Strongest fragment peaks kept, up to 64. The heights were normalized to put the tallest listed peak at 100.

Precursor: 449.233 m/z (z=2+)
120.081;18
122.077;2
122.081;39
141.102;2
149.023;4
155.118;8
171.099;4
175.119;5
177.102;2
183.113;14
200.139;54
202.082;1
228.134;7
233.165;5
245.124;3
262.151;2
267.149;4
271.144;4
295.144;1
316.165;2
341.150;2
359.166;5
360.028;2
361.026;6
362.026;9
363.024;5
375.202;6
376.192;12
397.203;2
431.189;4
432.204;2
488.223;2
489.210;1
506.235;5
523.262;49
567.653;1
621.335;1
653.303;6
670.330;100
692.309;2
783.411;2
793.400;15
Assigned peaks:
120.081  F immonium
175.119  y1+
200.139  a2+
202.082  internal-NS
228.134  b2+
245.124  y2-NH3+
262.151  y2+
267.149  internal-FF-CO
295.144  internal-FF
359.166  y3-NH3+
375.202  b3+
376.192  y3+
506.235  y4-NH3+
523.262  y4+
653.303  y5-NH3+
670.330  y5+
783.411  y6+
ID: NLFFNSR
ID confidence: 99%
Chemical formula: C41H60N12O11
Calculated mass: 896.4505 Da
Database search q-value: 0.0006
Protein: Dynein heavy chain (SS50377_14661, V6LX80)
Location: 2389-2395
Measured neutral mass: 896.451 Da
Order not shown by the fragments: none

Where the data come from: Origin (species): Spironucleus salmonicida. Experimental condition: extract: native anti-HA co-immunoprecipitation eluate. Cleavage enzyme: trypsin. Run on Orbitrap Fusion Lumos.